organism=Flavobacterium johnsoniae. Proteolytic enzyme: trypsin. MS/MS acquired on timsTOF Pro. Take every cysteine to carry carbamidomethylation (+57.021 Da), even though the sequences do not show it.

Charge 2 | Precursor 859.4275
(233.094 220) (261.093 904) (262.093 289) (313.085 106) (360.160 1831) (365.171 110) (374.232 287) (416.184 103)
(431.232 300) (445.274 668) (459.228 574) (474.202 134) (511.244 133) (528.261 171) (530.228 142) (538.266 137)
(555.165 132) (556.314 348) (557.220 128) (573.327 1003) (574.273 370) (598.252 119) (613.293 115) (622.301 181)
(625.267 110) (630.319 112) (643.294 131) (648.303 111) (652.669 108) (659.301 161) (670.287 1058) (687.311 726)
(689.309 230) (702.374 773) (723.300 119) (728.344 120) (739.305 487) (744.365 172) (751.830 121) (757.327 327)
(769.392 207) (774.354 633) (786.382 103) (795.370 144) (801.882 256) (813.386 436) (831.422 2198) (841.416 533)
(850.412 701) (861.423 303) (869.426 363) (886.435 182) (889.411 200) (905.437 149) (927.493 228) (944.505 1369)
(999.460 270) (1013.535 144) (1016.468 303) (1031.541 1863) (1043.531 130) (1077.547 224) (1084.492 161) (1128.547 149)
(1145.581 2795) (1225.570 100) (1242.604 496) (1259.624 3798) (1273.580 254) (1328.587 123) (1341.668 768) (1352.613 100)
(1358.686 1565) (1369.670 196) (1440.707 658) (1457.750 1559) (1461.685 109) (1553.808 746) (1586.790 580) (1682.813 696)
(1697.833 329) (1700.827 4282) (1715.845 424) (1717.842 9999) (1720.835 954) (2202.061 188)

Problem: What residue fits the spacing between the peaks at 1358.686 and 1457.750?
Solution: The gap equals 99.064 and corresponds to valine (V), which has a residue mass of 99.068.

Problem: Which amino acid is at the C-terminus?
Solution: The residue is lysine (K).

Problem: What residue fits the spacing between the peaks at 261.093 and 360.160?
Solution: The peaks are 99.067 apart, matching valine (V) with residue mass 99.068.

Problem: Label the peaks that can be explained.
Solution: y4+ at 445.274, y5+ at 573.327, y6+ at 702.374, y7+ at 831.422, y8+ at 944.505, y9+ at 1031.541, y10+ at 1145.581, y11+ at 1259.624, y11++ at 630.319, y12+ at 1358.686, y13+ at 1457.750, y14+ at 1586.790, b2+ at 261.093, b3+ at 360.160, b4+ at 459.228, b6+ at 687.311, b7+ at 774.354, b9+ at 1016.468, b11+ at 1273.580, y5-NH3+ at 556.314, y8-NH3+ at 927.493, y9-H2O+ at 1013.535, y10-NH3+ at 1128.547, y11-NH3+ at 1242.604, y12-NH3+ at 1341.668, y13-NH3+ at 1440.707, b6-NH3+ at 670.287, b7-NH3+ at 757.327, b8-H2O+ at 869.426, b9-NH3+ at 999.460, a2+ at 233.094, a4+ at 431.232, precursor-H2O++ at 850.412, precursor+ at 1717.842

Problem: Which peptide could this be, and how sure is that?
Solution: MEVVNNSIEEQANLK
P(correct): 99%
Not ruled out: none

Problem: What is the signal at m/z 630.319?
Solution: The annotation at m/z 630.319 is y11++, which stands for the last 11 residues (NNSIEEQANLK), charge 2+.

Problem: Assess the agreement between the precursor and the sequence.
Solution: That is an error of +3.0 ppm, since the calculated m/z is 859.4249.

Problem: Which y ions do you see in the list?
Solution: y4, y5, y6, y7, y8, y9, y10, y11, y12, y13 and y14.

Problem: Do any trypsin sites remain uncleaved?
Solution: There are none.